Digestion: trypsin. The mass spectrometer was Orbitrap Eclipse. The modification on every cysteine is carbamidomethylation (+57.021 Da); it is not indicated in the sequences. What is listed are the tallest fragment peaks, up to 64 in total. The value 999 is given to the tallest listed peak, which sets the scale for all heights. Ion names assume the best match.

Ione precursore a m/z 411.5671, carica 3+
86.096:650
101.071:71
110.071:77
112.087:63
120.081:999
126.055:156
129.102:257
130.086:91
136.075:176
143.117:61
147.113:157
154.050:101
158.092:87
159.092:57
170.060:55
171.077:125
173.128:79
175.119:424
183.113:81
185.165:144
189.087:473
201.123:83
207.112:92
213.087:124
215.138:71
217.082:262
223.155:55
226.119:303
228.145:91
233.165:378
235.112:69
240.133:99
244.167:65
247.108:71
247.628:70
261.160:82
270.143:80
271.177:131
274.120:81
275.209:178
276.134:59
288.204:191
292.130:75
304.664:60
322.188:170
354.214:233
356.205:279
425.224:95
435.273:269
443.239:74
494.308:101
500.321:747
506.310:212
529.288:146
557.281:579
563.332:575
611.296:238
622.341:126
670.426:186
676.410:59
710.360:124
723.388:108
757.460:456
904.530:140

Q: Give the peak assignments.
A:
120.081,imm(F)
86.096,imm(L/I)
557.281,b(5)
563.332,y(5)
175.119,y(1)
233.165,int FL-CO
356.205,b(3)
435.273,y(3)
506.310,y(4)
288.204,y(2)
529.288,a(5)
271.177,y(2)-NH3
710.360,b(7)-NH3
425.224,b(4)-H2O
228.145,b(2)
158.092,y(1)-NH3
261.160,int FL
443.239,b(4)
101.071,imm(Q)
112.087,imm(R-NH3)
276.134,int GAF
676.410,y(6)

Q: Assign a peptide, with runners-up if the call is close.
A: RAQSNLGAFLR, confident

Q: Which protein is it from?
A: Transcription factor/nuclear export subunit 2 (TGME49_270930, S8F4P7), residues 441 to 451.

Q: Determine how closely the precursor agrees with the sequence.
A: Taking 411.5668 as the calculated m/z, the error equals +0.7 ppm.

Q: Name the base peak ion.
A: That's imm(F) at m/z 120.081, in other words the immonium ion of phenylalanine.